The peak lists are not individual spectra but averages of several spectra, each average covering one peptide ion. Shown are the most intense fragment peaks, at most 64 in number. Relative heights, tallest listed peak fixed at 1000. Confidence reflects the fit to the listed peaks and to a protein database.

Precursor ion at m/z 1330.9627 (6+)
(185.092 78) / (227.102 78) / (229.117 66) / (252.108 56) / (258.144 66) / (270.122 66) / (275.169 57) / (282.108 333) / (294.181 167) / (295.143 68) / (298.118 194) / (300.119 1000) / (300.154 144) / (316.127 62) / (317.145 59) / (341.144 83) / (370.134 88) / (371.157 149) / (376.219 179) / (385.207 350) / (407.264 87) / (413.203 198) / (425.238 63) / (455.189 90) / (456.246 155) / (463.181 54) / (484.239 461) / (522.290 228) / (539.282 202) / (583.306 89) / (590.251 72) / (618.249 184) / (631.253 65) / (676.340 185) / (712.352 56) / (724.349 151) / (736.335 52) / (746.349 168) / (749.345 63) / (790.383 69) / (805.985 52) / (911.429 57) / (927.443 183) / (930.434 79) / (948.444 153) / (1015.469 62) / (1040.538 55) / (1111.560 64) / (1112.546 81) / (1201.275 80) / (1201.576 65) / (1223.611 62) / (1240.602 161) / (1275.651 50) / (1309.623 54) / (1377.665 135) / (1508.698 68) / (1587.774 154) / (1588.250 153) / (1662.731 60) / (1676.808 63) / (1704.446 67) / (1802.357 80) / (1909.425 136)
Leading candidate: GFYPSDIAVEWESNGQPENNYKTTPPVLDSDGSFFLYSKLTVDKSRWQQGNVFSC[Carbamidomethyl]SVMHEALHNHYTQK
Confidence: 60%
Marked peaks:
(185.092 78) (?) / (227.102 78) (?) / (229.117 66) (?) / (252.108 56) (?) / (258.144 66) (y2-NH3) / (270.122 66) (?) / (275.169 57) (y2) / (282.108 333) (internal-PSD-H2O) / (294.181 167) (internal-PPV) / (295.143 68) (?) / (298.118 194) (?) / (300.119 1000) (internal-PSD) / (300.154 144) (internal-DIA) / (316.127 62) (?) / (317.145 59) (?) / (341.144 83) (internal-PEN) / (370.134 88) (?) / (371.157 149) (?) / (376.219 179) (y3) / (385.207 350) (?) / (407.264 87) (internal-PPVL) / (413.203 198) (internal-PSDI) / (425.238 63) (internal-PVLD) / (455.189 90) (internal-PENN) / (456.246 155) (?) / (463.181 54) (internal-YPSD) / (484.239 461) (internal-PSDIA) / (522.290 228) (internal-PPVLD) / (539.282 202) (y4) / (583.306 89) (internal-PSDIAV) / (590.251 72) (?) / (618.249 184) (internal-PENNY) / (631.253 65) (?) / (676.340 185) (y5) / (712.352 56) (?) / (724.349 151) (?) / (736.335 52) (?) / (746.349 168) (y12-NH3²⁺) / (749.345 63) (?) / (790.383 69) (y6) / (805.985 52) (?) / (911.429 57) (?) / (927.443 183) (y7) / (930.434 79) (?) / (948.444 153) (?) / (1015.469 62) (y25³⁺) / (1040.538 55) (?) / (1111.560 64) (y9) / (1112.546 81) (y9 M+1) / (1201.275 80) (?) / (1201.576 65) (?) / (1223.611 62) (?) / (1240.602 161) (y10) / (1275.651 50) (?) / (1309.623 54) (?) / (1377.665 135) (y11) / (1508.698 68) (y12) / (1587.774 154) (?) / (1588.250 153) (?) / (1662.731 60) (?) / (1676.808 63) (?) / (1704.446 67) (?) / (1802.357 80) (?) / (1909.425 136) (?)

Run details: Fragmented by HCD.